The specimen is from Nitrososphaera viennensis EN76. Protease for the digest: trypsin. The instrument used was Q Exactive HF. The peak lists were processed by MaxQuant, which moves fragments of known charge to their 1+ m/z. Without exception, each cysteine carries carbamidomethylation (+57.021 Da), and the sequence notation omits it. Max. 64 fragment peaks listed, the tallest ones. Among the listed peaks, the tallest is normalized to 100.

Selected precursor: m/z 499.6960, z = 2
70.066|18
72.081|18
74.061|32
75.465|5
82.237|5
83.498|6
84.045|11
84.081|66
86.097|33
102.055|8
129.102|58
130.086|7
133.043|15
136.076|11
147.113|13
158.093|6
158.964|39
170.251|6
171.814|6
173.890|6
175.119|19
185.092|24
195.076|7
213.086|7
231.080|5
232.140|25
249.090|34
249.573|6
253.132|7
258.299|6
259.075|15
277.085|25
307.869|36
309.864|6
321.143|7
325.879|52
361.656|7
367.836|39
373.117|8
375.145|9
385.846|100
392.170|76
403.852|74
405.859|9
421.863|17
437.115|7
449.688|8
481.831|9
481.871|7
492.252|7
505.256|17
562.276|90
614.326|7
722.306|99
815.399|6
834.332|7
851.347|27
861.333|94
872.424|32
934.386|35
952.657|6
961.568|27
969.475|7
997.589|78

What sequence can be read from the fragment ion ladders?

For precursor m/z 499.6960 and charge 2+: neutral mass 997.377 Da.

The y ions, taken from the C-terminus, build up from water plus a proton (19.018):
y1 175.119: +156.101 = R
y2 232.140: +57.021 = G
y3 392.170: +160.030 = C(+57.02)
y4 505.256: +113.086 = L/I
y5 562.276: +57.020 = G
y6 722.306: +160.030 = C(+57.02)
y7 851.347: +129.041 = E
Going from the last y ion to the whole peptide (MH+): 147.04 = M(+15.99)

From a start of one proton (1.007), the b ions read from the N-terminal end:
b2 277.085: +276.078 = possibly E + M(+15.99)
b3 437.115: +160.030 = C(+57.02)

So the match is M[Oxidation]ECGICGR, and its mass works out to 997.378 Da. Caveat: nothing in these steps tells L from I.

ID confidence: 99%
Matched peaks:
175.119 y1
232.140 y2
392.170 y3
505.256 y4
253.132 y4++
562.276 y5
722.306 y6
361.656 y6++
851.347 y7
277.085 b2
437.115 b3
158.093 y1-NH3
375.145 y3-NH3
213.086 b2-CH4SO
259.075 b2-H2O
373.117 b3-CH4SO
249.090 a2
84.045 imm. E-H2O
86.097 imm. L/I
102.055 imm. E
133.043 imm. C(cam)